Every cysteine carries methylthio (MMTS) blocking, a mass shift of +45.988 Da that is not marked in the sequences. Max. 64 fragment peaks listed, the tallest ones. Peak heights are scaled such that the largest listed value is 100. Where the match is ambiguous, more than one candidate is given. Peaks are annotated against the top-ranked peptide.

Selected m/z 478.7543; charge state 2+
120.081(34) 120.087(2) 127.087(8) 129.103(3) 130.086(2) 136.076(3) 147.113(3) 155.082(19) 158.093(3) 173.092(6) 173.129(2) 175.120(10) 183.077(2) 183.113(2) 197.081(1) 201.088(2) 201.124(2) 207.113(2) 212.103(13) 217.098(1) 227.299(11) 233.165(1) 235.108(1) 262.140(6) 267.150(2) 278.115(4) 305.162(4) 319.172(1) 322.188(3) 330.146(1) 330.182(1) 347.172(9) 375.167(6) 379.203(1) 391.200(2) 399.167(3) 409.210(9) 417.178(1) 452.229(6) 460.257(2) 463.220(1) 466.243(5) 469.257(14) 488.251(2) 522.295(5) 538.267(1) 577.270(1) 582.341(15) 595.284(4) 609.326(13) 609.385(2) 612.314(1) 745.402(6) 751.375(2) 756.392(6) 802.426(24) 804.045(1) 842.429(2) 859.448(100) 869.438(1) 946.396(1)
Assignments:
ion	m/z
y_1 +R	175.12
y_2 +F	322.19
y_3 +F	469.26
y_4 +I	582.34
y_5 +Y	745.40
y_6 +G	802.43
y_7 +G	859.45
b_2 +PG	155.08
b_3 +G	212.10
b_4 +Y	375.17
b_5 +I	488.25
y_1-NH3	158.09
y_2-NH3	305.16
y_3-NH3	452.23
y_7-NH3	842.43
a_2	127.09
a_4	347.17
a_5	460.26
GGY internal	278.12
GGYI internal	391.20
immonium F	120.08
immonium Y	136.08
Assignment: PGGYIFFR
Probability: 0.99
Lower-ranked matches: n/a
PTMs: none; Monoisotopic mass: 955.4916 Da; Matched intensity: 72%; Backbone bonds with an ion: 7 of 7; Neutral mass: 955.494 Da

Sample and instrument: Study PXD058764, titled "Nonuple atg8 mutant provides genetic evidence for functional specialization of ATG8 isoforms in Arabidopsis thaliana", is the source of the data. The sample analysed here came from Arabidopsis thaliana. Recorded for this sample: strain: Col-0; material: seedlings, 7-day-old; extract: streptavidin pull-down of biotinylated proteins, on-bead trypsin digest. The peptides come from proteins digested with trypsin. MS instrument: Orbitrap Exploris 480 | fragmentation: HCD.